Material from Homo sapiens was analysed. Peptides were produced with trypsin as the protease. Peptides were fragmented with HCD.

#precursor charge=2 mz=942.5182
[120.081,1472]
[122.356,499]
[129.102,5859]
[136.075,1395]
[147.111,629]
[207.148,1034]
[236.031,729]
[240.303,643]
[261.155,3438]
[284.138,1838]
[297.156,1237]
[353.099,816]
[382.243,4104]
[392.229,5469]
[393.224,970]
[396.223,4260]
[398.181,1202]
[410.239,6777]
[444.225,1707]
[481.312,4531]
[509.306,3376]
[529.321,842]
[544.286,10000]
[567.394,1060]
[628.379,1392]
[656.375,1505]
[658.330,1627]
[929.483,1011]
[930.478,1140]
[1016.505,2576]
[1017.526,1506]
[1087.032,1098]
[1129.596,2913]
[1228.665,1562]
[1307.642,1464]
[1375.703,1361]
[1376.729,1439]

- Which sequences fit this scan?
  1. (-17.03)-QGKIVFVLSSALNPWNK (99%)

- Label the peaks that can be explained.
  120.081 imm F
129.102 y1-H2O
147.111 y1
261.155 y2
284.138 PW internal
297.156 b3
382.243 a4
392.229 b4-H2O
396.223 ALNP internal
398.181 NPW internal
410.239 b4
481.312 a5
509.306 b5
544.286 y4
628.379 a6
656.375 b6
658.330 y5
929.483 y8
1016.505 y9
1129.596 y10
1228.665 y11

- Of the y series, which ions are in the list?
  y1, y2, y4, y5, y8, y9, y10 and y11.

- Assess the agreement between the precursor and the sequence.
  The theoretical value, m/z 942.5225, yields a relative error of -4.6 ppm.